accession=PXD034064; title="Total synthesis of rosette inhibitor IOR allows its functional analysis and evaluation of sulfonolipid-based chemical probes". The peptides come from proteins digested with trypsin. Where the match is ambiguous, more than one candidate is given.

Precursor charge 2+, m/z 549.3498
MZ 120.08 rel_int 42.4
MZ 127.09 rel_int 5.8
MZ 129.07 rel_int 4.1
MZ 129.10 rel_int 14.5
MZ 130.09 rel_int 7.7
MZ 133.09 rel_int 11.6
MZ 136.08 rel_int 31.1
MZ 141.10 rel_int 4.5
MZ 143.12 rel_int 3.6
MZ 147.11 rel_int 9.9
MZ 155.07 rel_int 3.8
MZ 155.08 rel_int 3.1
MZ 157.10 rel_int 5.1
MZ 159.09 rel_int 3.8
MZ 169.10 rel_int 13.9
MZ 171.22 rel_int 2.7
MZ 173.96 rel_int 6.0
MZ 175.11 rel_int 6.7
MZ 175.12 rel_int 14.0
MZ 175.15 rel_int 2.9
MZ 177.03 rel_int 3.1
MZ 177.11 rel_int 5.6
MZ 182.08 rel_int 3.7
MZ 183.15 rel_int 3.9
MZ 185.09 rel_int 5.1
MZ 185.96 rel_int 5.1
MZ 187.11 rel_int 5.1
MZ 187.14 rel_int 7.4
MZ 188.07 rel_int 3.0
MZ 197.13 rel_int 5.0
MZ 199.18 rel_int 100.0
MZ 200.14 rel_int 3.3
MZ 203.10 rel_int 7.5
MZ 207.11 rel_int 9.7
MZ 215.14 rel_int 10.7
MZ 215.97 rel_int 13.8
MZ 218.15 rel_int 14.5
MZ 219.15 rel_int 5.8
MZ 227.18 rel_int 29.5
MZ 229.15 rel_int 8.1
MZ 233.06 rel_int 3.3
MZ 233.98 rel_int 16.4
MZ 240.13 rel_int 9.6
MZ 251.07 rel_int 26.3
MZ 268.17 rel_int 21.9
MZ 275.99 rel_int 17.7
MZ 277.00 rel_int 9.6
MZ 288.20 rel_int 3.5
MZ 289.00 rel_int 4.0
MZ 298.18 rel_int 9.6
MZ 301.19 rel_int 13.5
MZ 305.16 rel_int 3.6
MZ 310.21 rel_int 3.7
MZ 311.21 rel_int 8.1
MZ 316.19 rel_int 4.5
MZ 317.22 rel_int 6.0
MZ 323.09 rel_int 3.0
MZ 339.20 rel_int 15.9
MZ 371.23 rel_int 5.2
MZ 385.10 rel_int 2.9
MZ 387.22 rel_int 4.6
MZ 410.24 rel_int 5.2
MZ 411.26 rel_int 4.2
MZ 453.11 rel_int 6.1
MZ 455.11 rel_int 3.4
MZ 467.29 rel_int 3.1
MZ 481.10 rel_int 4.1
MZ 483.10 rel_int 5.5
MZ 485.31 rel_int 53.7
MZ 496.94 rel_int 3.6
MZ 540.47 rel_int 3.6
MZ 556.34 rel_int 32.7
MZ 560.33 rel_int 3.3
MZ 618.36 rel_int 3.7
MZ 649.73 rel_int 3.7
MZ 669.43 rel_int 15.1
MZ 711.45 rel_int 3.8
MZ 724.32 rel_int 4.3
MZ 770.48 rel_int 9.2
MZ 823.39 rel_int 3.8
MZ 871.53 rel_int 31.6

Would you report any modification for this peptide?
None to report.

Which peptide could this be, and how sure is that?
LITTIAPAVAK
Estimated confidence: confident, 99%
Not ruled out: none

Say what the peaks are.
a2 (199.18) | y5 (485.31) | y6 (556.34) | y9 (871.53) | b2 (227.18) | internal-PAV (268.17) | internal-APAV (339.20) | y7 (669.43) | y1-H2O (129.10) | y2 (218.15) | y1 (147.11) | internal-ITT-H2O (298.18) | internal-APA (240.13) | y8 (770.48) | y1-NH3 (130.09) | y3 (317.22) | y4-NH3 (371.23) | internal-TTIA (387.22) | internal-ITT (316.19) | b4-H2O (411.26) | b3-H2O (310.21) | y2-H2O (200.14)

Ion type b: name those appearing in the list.
b2.